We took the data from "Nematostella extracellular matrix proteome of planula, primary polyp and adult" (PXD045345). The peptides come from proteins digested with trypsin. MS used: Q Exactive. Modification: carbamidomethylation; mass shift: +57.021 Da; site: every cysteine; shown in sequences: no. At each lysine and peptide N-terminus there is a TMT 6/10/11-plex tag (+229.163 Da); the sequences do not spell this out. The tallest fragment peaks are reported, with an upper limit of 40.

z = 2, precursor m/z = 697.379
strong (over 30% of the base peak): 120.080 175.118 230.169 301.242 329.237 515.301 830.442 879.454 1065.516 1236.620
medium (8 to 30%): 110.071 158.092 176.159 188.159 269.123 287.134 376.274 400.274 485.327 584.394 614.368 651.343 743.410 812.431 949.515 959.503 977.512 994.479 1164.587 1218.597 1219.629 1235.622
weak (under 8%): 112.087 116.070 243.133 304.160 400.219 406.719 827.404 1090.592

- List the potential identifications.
  VADVESFIER 99%

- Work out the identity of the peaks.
  y(1) at 175.118, y(2) at 304.160, y(5) at 651.343, y(7) at 879.454, y(8) at 994.479, y(9) at 1065.516, b(1) at 329.237, b(2) at 400.274, b(3) at 515.301, b(4) at 614.368, b(5) at 743.410, b(6) at 830.442, b(7) at 977.512, b(8) at 1090.592, b(9) at 1219.629, y(1)-NH3 at 158.092, y(2)-NH3 at 287.134, y(3)-NH3 at 400.219, b(6)-H2O at 812.431, b(7)-H2O at 959.503, a(1) at 301.242, a(7) at 949.515, int. IE at 243.133, imm(R-NH3) at 112.087, imm(F) at 120.080, intact tag at 230.169